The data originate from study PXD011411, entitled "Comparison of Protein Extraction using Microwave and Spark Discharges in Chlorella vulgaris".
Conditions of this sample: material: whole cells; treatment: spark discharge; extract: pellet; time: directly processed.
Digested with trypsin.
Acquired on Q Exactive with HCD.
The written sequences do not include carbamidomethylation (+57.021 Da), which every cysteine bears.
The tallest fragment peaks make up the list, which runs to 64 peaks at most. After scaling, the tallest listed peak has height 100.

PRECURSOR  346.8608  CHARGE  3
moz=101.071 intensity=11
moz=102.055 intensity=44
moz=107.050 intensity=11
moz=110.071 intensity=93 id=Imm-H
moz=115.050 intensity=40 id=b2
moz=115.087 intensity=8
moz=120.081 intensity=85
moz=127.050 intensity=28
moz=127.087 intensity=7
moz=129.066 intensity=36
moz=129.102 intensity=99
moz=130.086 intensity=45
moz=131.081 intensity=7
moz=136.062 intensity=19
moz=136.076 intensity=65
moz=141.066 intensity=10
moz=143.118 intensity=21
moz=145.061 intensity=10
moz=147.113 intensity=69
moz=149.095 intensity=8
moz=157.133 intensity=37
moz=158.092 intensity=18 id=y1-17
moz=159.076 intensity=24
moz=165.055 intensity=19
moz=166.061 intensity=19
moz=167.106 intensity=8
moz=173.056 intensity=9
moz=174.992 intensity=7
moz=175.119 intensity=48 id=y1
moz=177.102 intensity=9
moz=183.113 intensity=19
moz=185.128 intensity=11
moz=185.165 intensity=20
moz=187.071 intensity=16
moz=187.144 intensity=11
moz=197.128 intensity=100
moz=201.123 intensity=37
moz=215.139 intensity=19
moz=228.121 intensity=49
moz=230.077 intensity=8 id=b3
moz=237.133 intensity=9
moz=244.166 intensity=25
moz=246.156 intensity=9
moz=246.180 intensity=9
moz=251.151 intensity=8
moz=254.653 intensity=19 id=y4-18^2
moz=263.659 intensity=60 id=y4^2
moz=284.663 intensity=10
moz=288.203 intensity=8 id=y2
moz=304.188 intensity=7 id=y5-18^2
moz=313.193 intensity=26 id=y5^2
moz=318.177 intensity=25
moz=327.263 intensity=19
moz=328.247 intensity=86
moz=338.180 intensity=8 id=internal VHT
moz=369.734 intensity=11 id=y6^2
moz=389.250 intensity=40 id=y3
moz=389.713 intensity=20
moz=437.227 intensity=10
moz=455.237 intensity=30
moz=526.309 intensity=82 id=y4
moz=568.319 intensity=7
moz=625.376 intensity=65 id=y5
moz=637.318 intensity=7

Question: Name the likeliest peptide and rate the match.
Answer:
#1 GGDAIVHTIR	high, 99%

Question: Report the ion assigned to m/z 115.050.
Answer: The ion observed at m/z 115.050 is b2. It represents the first 2 residues (GG), charge 1+.

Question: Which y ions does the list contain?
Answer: y1, y2, y3, y4, y5 and y6.